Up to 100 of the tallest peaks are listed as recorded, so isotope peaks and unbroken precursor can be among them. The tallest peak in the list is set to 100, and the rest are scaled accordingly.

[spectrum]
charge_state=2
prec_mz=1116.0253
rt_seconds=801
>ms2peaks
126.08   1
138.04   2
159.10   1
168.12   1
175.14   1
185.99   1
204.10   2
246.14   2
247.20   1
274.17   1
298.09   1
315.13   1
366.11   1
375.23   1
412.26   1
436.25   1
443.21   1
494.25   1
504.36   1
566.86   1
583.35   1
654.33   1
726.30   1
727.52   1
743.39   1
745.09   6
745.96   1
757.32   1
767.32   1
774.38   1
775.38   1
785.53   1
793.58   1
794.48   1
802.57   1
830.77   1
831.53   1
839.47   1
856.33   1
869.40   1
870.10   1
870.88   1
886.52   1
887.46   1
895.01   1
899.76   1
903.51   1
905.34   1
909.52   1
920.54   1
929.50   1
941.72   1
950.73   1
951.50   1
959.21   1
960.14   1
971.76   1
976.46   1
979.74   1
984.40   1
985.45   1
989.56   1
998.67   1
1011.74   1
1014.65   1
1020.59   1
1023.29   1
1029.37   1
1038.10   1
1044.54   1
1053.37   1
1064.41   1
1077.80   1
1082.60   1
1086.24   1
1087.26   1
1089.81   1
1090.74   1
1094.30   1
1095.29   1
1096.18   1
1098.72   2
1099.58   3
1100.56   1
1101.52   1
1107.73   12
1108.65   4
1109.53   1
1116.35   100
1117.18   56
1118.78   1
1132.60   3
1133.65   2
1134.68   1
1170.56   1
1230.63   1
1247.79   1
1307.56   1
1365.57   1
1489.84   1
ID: WQQQGDLQDTKENREEAR
Estimated confidence: very high, 99%
Matched intensity: 11%
Backbone bonds with an ion: 12 of 17
Source protein: Secretogranin-1 (CHGB, P05060)
Residues: 483-500
Taxon: Homo sapiens
Measured neutral mass: 2230.036 Da
Peak labels:
y1	175.14
y2	246.14
b2-NH3	298.09
b2	315.13
y3	375.23
b3	443.21
y4	504.36
b6-NH3	726.30
b6	743.39
y12^2	745.09
y6	774.38
y6 13C	775.38
b7-NH3	839.47
b7	856.33
y7	903.51
y16^2	959.21
b8	984.40
b9	1099.58
b9 13C	1100.56
y9	1132.60
y9 13C	1133.65
y10-NH3	1230.63

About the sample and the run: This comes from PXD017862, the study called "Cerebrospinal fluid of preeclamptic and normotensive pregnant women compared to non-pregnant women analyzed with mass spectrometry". The sample was sourced from Homo sapiens. Sample conditions: material: cerebrospinal fluid. The digest was prepared with trypsin. Fragmentation by HCD; spectra measured on Orbitrap Fusion Lumos. Fragment m/z values are accurate only to about 0.5.